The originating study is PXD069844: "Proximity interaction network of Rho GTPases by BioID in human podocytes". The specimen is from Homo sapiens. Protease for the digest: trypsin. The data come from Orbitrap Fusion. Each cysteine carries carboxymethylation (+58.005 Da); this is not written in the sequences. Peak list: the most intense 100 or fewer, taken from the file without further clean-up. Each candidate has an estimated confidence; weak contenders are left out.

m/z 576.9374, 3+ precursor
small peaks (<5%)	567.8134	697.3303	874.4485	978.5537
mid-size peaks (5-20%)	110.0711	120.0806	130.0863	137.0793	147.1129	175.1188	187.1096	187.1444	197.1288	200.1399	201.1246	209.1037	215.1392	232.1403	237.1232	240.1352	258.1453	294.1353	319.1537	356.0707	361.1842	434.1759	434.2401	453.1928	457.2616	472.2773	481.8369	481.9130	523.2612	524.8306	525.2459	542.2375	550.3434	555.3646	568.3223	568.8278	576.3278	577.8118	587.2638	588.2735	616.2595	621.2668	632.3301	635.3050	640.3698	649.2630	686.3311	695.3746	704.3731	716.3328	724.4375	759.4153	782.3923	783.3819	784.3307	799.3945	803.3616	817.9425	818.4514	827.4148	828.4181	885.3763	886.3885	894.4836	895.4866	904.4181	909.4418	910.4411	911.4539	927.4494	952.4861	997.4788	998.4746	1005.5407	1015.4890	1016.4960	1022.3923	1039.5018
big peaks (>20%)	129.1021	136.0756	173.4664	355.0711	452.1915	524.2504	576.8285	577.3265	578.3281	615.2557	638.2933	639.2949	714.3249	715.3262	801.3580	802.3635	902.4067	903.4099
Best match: HAQDYVLTYNYEGR, secure, 99%
Modified residues: none | Error: +0.0 ppm | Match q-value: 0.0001 | Order not shown by the fragments: H1-A2, Q3-D4
Ions assigned: imm Y at 136.0756; b6 at 714.3249; b5 at 615.2557; y5 at 638.2933; y7 at 902.4067; y6 at 801.3580; b4 at 452.1915; y4 at 524.2504; b6 M+1 at 715.3262; y6 M+1 at 802.3635; y7 M+1 at 903.4099; y5 M+1 at 639.2949; b5 M+1 at 616.2595; y2 at 232.1403; y8 at 1015.4890; y1 at 175.1188; imm H at 110.0711; b7 at 827.4148; y8 M+1 at 1016.4960; b2 at 209.1037; a6 at 686.3311; int LT at 215.1392; int LT-CO at 187.1444; y3 at 361.1842; int LT-H2O at 197.1288; a5 at 587.2638; y5-NH3 at 621.2668; b4 M+1 at 453.1928; b6 M+2 at 716.3328; y7 M+2 at 904.4181; y6 M+2 at 803.3616; imm Y M+1 at 137.0793; b3-H2O at 319.1537; b8-H2O at 910.4411; y7-NH3 at 885.3763; y6-NH3 at 784.3307; b7 M+1 at 828.4181; y8-H2O at 997.4788; b4-H2O at 434.1759